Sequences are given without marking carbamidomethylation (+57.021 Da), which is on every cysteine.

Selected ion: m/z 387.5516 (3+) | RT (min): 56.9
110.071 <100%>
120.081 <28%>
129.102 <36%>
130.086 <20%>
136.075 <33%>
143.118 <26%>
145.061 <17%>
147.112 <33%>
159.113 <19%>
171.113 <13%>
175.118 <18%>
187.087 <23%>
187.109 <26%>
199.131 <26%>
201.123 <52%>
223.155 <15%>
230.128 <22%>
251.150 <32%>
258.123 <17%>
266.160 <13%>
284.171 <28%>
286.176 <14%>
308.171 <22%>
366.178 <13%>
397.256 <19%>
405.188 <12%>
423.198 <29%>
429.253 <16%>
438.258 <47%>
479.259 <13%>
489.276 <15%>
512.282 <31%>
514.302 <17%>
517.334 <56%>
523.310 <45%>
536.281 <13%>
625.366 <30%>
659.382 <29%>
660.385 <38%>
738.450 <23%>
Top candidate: DGHLILLHDK
Match confidence: 0.80
Competing matches: DGLHILLHDK (0.15)
Observed mass: 1159.633 Da
Annotation under the best match: 147.112 [y1]; 512.282 [y4]; 625.366 [y5]; 738.450 [y6]; 523.310 [y9++]; 423.198 [b4]; 536.281 [b5]; 129.102 [y1-H2O]; 130.086 [y1-NH3]; 514.302 [y9-H2O++]; 405.188 [b4-H2O]; 145.061 [a2]; 308.171 [internal GHL]; 366.178 [internal LHD]; 479.259 [internal LLHD]; 110.071 [imm H]

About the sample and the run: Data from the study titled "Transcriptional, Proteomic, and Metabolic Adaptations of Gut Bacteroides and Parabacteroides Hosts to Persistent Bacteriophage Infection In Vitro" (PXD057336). The enzyme used for digestion was trypsin. Instrument: Orbitrap Exploris 480 (fragmentation by HCD).